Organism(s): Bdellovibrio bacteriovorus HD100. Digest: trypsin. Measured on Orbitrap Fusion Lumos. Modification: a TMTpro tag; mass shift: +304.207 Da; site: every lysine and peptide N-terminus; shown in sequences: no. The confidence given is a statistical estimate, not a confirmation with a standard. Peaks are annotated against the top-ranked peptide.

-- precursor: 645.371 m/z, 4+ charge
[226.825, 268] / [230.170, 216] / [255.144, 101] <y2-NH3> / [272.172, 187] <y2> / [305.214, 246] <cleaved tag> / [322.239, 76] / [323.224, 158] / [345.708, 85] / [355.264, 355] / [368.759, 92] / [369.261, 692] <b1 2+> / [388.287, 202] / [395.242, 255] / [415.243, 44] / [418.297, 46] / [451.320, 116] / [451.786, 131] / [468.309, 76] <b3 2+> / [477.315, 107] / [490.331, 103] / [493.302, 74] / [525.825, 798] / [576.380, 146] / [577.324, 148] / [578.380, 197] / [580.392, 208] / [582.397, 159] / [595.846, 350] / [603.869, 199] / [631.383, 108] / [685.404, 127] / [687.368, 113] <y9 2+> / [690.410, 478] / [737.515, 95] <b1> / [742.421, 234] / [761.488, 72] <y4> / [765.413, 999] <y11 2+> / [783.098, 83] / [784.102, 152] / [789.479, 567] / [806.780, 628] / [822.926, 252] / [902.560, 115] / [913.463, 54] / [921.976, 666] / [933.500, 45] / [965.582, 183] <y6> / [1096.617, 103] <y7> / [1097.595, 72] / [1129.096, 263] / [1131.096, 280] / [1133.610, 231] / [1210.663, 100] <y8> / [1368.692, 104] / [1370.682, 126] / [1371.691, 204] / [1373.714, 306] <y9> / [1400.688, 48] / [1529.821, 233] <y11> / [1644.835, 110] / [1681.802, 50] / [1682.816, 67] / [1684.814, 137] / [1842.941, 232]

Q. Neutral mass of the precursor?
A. 2577.455 Da; that is (m/z − 1.00728) times 4.

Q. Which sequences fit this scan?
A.
#1 KPTNGVYNMGFGKPR | 0.99

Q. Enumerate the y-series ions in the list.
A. y2, y4, y6, y7, y8, y9 and y11.

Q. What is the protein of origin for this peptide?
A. ADP-L-glycero-D-manno-heptose-6-epimerase (rfaD, Q6MHK5), residues 234 to 248.